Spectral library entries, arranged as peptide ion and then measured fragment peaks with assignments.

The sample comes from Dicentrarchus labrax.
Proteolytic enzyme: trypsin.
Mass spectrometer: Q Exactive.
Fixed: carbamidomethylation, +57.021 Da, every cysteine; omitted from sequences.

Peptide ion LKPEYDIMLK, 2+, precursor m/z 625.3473
87.056 / 2 | 101.071 / 3 | 104.053 / 2 imm M | 110.072 / 3 | 120.081 / 7 |
129.102 / 100 y(1)-H2O | 130.086 / 4 y(1)-NH3 | 136.076 / 5 imm Y | 147.113 / 7 y(1) | 175.119 / 2 |
183.113 / 3 | 197.165 / 3 | 199.108 / 6 | 199.180 / 4 | 200.140 / 3 |
225.160 / 2 b(2)-NH3 | 227.103 / 9 | 233.165 / 4 | 242.186 / 7 b(2) | 260.197 / 4 y(2) |
261.159 / 2 | 386.215 / 2 | 390.166 / 3 internal-PEY | 391.236 / 4 y(3) | 392.181 / 2 internal-YDI |
504.322 / 5 y(4) | 504.758 / 7 y(8)(2+) | 505.193 / 12 internal-PEYD | 523.221 / 2 internal-YDIM | 590.282 / 4 |
618.277 / 7 internal-PEYDI | 619.350 / 2 y(5) | 673.318 / 2 | 749.317 / 4 internal-PEYDIM | 776.337 / 2 |
782.410 / 5 y(6) | 911.453 / 3 y(7) | 926.466 / 2 | 990.470 / 2 | 1008.506 / 18 y(8)
Chance of being right: 0.99

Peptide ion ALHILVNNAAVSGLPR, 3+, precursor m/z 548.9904
120.081 / 11 | 129.102 / 6 | 136.076 / 3 | 140.082 / 3 | 143.118 / 6 |
157.134 / 3 a(2) | 158.092 / 4 y(1)-NH3 | 175.119 / 7 y(1) | 212.066 / 4 | 212.139 / 4 |
221.128 / 12 | 229.093 / 7 internal-NN | 251.150 / 5 internal-LH | 255.145 / 32 y(2)-NH3 | 272.172 / 13 y(2) |
304.176 / 4 b(3)-H2O | 322.187 / 24 b(3) | 364.234 / 4 internal-LHI | 381.716 / 4 | 429.745 / 8 b(8)-NH3(2+) |
435.271 / 20 b(4) | 438.258 / 16 b(8)(2+) | 442.277 / 30 y(4) | 451.267 / 3 | 473.777 / 8 b(9)(2+) |
511.300 / 3 y(5)-H2O | 520.361 / 3 | 529.309 / 100 y(5) | 628.377 / 69 y(6) | 630.370 / 3 |
647.423 / 21 b(6) | 699.414 / 58 y(7) | 759.412 / 3 | 761.467 / 19 b(7) | 770.452 / 6 y(8) |
858.487 / 5 b(8)-NH3 | 875.509 / 22 b(8) | 946.547 / 7 b(9) | 1000.556 / 4 b(10)-NH3 | 1017.583 / 8 b(10)
Chance of being right: 0.99

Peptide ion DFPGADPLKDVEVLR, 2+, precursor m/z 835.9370
120.081 / 49 imm F | 129.102 / 36 | 130.065 / 29 | 136.076 / 33 | 155.081 / 24 |
159.092 / 66 | 175.119 / 50 y(1) | 186.088 / 15 | 211.144 / 21 | 213.087 / 16 |
221.128 / 22 | 226.119 / 22 internal-PGA | 229.118 / 18 | 230.129 / 23 | 235.107 / 38 a(2) |
341.145 / 77 internal-PGAD | 373.151 / 17 | 529.347 / 16 | 534.825 / 15 y(9)(2+) | 592.339 / 15 y(10)(2+) |
615.382 / 31 y(5) | 704.892 / 86 y(13)(2+) | 730.408 / 19 y(6) | 739.484 / 28 | 752.430 / 21 |
778.426 / 21 y(14)(2+) | 796.503 / 49 | 858.500 / 18 y(7) | 897.550 / 52 | 964.510 / 37 |
993.554 / 16 | 994.558 / 23 | 1012.577 / 55 | 1068.640 / 100 y(9) | 1128.542 / 15 |
1129.539 / 15 | 1182.679 / 22 | 1183.677 / 26 y(10) | 1409.782 / 15 | 1412.739 / 19
Chance of being right: 0.90

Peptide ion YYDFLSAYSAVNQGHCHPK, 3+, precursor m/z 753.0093
226.155 / 6 y(2)-H2O | 235.108 / 22 internal-AY | 244.166 / 36 y(2) | 251.102 / 6 internal-YS | 254.149 / 6 |
261.159 / 9 internal-FL | 263.102 / 29 internal-DF | 279.097 / 11 internal-YD | 298.097 / 7 internal-HC | 299.139 / 100 a(2) |
304.129 / 10 internal-SAY-H2O | 322.140 / 9 internal-SAY | 327.133 / 21 b(2) | 375.166 / 7 | 376.187 / 12 internal-DFL |
381.224 / 8 y(3) | 426.166 / 11 internal-YDF | 442.161 / 48 b(3) | 516.245 / 10 | 541.255 / 9 y(4) |
679.320 / 8 | 699.321 / 8 y(12)(2+) | 734.839 / 6 y(13)(2+) | 735.336 / 21 y(6) | 770.347 / 8 |
778.355 / 14 y(14)(2+) | 835.401 / 6 | 846.369 / 9 y(7)-NH3 | 863.391 / 10 y(7) | 908.938 / 8 |
944.519 / 8 | 960.411 / 9 y(8)-NH3 | 965.944 / 7 y(17)(2+) | 977.437 / 33 y(8) | 1051.513 / 8 |
1076.505 / 22 y(9) | 1147.538 / 20 y(10) | 1234.577 / 26 y(11) | 1397.637 / 17 y(12) | 1555.706 / 8 y(14)
Chance of being right: 0.99